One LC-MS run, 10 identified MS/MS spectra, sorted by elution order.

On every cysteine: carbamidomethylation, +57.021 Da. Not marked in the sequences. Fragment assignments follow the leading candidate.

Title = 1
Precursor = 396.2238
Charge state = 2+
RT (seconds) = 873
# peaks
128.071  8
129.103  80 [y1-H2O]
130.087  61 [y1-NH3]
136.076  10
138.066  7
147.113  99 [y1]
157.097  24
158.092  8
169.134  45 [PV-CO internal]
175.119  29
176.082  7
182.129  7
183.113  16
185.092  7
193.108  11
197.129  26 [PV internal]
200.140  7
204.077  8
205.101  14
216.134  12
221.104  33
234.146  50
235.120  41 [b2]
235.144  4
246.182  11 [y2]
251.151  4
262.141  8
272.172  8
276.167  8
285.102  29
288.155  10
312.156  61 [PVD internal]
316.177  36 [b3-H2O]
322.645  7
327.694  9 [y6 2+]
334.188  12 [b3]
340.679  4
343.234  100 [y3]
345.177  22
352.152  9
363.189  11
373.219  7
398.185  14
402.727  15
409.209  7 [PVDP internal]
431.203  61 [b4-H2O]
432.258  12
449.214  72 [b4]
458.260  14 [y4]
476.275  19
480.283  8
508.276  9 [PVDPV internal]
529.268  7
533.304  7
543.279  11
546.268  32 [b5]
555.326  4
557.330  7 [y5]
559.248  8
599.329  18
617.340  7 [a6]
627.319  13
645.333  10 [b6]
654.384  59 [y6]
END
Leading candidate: HPVDPVK
Est. probability: 99%
Monoisotopic mass: 790.4337 Da
Backbone bonds with an ion: 6 of 6
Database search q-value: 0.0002
Taxon: Homo sapiens

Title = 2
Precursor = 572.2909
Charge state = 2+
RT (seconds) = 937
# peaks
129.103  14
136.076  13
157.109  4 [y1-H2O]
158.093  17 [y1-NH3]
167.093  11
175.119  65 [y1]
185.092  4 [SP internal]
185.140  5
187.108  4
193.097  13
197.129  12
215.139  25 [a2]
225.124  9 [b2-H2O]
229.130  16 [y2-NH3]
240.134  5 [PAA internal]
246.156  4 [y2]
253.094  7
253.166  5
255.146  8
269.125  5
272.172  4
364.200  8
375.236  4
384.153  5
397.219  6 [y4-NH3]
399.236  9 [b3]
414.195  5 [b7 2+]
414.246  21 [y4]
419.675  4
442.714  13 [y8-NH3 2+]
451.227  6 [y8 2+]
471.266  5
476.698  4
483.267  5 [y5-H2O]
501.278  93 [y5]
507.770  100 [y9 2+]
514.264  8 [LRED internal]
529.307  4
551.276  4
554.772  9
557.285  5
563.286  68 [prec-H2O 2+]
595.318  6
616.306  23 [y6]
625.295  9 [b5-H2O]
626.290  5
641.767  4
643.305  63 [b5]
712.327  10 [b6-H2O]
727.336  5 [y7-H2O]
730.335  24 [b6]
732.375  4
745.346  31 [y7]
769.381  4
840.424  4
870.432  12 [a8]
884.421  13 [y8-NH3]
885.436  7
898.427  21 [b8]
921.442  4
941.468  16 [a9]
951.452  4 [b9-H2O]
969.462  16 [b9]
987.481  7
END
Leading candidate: ELREDSPAAR
Est. probability: 99%
Monoisotopic mass: 1142.5680 Da
Backbone bonds with an ion: 9 of 9
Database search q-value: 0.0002
Taxon: Homo sapiens

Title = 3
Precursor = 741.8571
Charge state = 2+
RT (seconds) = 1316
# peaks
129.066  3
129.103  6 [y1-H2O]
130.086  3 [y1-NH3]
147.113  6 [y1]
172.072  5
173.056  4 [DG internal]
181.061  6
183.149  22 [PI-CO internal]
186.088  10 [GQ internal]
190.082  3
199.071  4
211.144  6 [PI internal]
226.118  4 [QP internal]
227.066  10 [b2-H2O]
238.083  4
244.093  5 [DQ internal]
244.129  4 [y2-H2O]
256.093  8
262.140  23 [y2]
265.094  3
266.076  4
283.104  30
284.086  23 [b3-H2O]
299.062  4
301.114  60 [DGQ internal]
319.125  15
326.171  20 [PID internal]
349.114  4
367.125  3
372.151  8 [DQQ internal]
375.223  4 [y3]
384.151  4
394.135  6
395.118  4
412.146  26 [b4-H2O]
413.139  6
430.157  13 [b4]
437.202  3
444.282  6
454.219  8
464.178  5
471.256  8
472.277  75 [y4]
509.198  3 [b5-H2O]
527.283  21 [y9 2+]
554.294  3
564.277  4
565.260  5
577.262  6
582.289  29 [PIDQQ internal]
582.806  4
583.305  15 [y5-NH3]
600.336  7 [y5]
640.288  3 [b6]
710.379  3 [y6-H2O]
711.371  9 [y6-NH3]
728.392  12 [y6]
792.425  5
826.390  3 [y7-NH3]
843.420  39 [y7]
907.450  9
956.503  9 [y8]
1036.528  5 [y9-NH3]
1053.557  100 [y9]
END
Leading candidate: EDGQPIDQQPIDK
Est. probability: 99%
Monoisotopic mass: 1481.6998 Da
Backbone bonds with an ion: 9 of 12
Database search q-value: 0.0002
Taxon: Homo sapiens

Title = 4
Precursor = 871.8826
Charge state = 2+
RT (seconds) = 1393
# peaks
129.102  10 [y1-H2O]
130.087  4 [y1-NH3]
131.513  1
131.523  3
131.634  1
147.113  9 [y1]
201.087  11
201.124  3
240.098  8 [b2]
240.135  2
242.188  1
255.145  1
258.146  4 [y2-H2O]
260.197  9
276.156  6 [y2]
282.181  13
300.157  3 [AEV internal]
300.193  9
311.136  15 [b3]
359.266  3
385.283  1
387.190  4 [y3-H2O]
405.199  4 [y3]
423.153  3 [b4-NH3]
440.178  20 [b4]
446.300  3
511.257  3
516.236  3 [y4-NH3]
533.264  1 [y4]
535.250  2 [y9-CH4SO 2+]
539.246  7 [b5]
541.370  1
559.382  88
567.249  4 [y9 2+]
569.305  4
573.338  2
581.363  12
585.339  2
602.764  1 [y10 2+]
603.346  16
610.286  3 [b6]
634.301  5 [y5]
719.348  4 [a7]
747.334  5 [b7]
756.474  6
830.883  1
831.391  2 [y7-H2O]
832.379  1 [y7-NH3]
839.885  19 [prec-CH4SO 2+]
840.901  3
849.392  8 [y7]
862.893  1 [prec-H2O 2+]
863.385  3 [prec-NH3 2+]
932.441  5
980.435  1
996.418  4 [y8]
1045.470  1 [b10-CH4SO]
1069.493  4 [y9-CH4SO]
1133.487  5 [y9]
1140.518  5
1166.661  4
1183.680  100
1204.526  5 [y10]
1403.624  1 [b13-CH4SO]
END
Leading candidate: (pyro)-QQAEVAHM(ox)SQTQEEK
Est. probability: 99%
Monoisotopic mass: 1741.7577 Da
Backbone bonds with an ion: 12 of 14
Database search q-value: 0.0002
Taxon: Homo sapiens

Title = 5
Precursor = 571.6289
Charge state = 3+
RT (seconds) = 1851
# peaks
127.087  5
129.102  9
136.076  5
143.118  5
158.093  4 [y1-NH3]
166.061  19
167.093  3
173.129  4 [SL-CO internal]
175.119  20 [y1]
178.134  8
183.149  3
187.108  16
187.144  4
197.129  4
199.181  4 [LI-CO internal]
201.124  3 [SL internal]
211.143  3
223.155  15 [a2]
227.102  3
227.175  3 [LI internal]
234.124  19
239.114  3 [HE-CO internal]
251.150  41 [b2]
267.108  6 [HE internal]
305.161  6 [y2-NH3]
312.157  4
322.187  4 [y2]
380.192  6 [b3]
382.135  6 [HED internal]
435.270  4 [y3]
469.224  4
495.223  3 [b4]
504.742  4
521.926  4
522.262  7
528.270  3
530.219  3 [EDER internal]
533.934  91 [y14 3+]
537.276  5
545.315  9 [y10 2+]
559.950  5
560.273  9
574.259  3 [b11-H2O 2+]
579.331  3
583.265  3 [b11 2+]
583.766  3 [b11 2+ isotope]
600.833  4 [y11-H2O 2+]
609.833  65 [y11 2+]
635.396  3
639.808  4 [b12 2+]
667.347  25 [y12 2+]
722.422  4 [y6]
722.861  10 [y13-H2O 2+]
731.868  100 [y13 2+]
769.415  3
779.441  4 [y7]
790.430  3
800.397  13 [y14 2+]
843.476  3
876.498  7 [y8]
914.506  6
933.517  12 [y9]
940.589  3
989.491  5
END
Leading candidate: LHEDERGPGSSLIFR
Est. probability: 99%
Monoisotopic mass: 1711.8642 Da
Backbone bonds with an ion: 13 of 14
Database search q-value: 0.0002
Taxon: Homo sapiens

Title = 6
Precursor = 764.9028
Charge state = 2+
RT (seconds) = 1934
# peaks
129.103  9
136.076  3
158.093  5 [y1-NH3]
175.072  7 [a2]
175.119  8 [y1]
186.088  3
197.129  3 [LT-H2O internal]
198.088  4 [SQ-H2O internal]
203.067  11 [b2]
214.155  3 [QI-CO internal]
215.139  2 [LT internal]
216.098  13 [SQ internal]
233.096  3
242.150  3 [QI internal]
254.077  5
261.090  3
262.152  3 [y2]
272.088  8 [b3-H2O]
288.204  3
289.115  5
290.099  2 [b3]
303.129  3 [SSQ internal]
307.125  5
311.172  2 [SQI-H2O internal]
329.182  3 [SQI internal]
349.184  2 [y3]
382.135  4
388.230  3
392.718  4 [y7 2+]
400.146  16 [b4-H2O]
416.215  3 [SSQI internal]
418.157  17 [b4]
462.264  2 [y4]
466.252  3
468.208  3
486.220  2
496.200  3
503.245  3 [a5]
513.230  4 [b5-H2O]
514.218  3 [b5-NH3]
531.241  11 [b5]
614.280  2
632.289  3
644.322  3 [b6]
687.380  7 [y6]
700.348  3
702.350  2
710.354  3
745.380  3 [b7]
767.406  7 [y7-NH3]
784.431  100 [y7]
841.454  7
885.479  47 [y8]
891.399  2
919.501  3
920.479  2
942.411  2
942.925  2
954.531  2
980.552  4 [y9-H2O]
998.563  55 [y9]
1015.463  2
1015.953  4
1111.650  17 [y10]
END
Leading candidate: DSSQILTPPQLSSR
Est. probability: 99%
Monoisotopic mass: 1527.7893 Da
Backbone bonds with an ion: 11 of 13
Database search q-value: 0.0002
Taxon: Homo sapiens

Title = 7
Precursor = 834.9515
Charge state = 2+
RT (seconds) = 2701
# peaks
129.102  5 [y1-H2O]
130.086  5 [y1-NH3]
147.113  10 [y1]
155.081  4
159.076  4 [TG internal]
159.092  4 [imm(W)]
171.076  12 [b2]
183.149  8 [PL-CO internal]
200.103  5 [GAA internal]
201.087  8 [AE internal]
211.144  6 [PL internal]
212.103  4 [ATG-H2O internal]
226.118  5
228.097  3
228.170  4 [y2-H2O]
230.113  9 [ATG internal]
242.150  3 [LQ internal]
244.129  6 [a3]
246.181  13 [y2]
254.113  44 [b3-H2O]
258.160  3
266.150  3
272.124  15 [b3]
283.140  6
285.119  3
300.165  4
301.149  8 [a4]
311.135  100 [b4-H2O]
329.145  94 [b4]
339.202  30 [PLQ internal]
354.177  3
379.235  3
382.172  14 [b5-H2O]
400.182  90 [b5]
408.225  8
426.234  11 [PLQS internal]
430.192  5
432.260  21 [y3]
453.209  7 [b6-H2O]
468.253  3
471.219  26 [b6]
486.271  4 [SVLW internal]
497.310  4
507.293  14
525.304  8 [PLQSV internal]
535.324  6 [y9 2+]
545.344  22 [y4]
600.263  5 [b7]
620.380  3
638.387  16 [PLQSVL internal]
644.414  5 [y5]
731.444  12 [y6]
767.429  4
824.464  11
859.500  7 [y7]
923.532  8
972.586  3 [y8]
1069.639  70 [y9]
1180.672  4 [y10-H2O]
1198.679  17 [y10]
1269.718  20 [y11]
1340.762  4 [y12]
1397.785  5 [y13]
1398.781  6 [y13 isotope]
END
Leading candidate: (ac)-GATGAAEPLQSVLWVK
Est. probability: 99%
Monoisotopic mass: 1667.8883 Da
Backbone bonds with an ion: 14 of 15
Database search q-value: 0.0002
Taxon: Homo sapiens

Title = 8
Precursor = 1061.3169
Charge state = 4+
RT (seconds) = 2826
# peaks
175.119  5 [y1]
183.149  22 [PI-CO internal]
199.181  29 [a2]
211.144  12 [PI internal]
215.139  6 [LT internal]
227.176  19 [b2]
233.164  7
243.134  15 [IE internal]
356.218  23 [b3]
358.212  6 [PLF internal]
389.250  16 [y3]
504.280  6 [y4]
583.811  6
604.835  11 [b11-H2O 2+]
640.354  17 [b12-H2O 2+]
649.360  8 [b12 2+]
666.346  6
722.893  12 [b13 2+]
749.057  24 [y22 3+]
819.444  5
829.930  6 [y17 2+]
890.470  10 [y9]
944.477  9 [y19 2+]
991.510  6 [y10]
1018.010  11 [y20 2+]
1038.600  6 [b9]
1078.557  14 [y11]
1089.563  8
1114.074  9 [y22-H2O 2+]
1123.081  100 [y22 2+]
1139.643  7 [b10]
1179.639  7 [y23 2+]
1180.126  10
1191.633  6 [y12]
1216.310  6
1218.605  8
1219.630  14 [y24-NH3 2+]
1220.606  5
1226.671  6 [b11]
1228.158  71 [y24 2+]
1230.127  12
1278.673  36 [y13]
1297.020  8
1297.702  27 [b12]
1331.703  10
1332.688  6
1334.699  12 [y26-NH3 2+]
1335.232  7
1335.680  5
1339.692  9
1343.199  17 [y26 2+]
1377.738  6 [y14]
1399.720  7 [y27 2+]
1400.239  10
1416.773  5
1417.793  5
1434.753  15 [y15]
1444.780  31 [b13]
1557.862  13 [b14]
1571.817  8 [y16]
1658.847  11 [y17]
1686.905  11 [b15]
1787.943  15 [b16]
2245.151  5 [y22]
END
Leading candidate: IIEIEGNRLTSAFIETPIPLFTQSHGVSLSTGSGGKDLTR
Est. probability: 99%
Monoisotopic mass: 4241.2332 Da
Backbone bonds with an ion: 26 of 39
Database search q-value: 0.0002
Taxon: Homo sapiens

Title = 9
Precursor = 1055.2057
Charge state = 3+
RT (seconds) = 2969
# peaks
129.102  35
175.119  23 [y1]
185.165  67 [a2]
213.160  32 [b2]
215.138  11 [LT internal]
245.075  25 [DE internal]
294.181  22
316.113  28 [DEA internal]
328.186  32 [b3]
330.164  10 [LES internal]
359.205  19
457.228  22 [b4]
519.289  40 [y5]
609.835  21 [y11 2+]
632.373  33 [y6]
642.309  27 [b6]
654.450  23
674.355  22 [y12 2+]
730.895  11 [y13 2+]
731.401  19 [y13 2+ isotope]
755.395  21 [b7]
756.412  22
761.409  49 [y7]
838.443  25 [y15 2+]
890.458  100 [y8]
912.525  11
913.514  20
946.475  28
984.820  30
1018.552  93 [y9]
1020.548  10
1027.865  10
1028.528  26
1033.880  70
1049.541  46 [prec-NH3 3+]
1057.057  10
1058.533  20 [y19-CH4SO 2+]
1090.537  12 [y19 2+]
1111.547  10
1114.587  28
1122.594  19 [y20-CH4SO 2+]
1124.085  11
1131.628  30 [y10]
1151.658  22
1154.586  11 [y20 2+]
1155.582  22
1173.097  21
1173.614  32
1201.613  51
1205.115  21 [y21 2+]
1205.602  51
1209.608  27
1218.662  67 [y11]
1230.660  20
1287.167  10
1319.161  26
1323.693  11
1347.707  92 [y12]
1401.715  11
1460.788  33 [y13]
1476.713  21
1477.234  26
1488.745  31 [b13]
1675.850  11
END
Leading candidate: VIDEANLTKM(ox)DLESQIESLKEELGSLSR
Est. probability: 99%
Monoisotopic mass: 3162.5966 Da
Backbone bonds with an ion: 18 of 27
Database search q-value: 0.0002
Taxon: Homo sapiens

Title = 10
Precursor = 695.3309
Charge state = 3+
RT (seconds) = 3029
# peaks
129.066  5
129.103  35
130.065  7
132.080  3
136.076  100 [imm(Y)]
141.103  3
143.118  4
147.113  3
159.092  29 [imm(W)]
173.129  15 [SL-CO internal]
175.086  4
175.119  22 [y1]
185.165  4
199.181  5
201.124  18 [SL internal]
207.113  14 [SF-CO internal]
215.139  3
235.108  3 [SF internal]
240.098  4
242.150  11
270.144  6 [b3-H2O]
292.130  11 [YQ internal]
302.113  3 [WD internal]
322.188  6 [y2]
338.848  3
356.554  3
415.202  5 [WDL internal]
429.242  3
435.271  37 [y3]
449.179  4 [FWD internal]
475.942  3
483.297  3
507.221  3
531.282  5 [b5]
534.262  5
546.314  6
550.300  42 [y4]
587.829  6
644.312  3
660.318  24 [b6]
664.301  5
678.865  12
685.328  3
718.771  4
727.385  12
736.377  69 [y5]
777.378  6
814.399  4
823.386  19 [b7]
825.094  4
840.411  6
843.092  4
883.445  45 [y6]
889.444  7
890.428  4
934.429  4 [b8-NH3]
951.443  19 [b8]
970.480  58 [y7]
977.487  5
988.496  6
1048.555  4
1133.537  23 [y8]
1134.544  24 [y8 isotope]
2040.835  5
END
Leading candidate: SSLKDEYQYSFWDLFR
Est. probability: 98%
Monoisotopic mass: 2082.9687 Da
Backbone bonds with an ion: 11 of 15
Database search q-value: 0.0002
Taxon: Homo sapiens

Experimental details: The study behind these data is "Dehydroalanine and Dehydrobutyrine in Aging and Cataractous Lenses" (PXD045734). Derived from Homo sapiens. Recorded for this sample: material: lens fiber cells; extract: urea-insoluble fraction. Digestion was done with trypsin. Fragmentation was carried out by HCD, with Q Exactive as the instrument.